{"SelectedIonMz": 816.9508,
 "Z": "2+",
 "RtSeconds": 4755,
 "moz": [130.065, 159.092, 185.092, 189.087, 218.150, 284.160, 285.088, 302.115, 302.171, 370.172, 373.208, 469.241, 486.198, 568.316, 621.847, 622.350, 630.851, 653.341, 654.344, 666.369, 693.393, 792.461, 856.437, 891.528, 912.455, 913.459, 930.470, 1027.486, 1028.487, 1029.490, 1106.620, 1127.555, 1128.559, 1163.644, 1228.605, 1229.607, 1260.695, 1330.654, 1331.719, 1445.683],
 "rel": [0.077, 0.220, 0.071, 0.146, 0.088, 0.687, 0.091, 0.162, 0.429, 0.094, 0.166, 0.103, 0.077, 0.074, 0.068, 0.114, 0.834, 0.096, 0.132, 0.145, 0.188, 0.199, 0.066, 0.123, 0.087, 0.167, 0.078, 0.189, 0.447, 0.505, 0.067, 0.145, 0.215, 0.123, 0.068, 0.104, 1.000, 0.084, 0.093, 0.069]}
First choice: TSLAPGSQVVAQYLAK
P(correct): 99%
Formula: C73H121N19O23
Calculated mass: 1631.8883 Da
Matched intensity: 58%
Bond coverage: 10 of 15
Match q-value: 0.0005
Neutral mass: 1631.887 Da
Peak annotations:
- y2, 218.15
- y5, 622.35
- y6, 693.39
- y7, 792.46
- y8, 891.53
- y10, 1106.62
- y11, 1163.64
- y12, 1260.70
- y12++, 630.85
- y13++, 666.37
- b2, 189.09
- b3, 302.17
- b4, 373.21
- y12-H2O++, 621.85
- b3-H2O, 284.16
- PGSQ internal, 370.17
- PGSQV internal, 469.24

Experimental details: The origin of the sample is Methylocystis hydrogenophila. Sample details: strain: SC2; material: cells. Digestion of the proteins employed trypsin. Acquired on Q Exactive.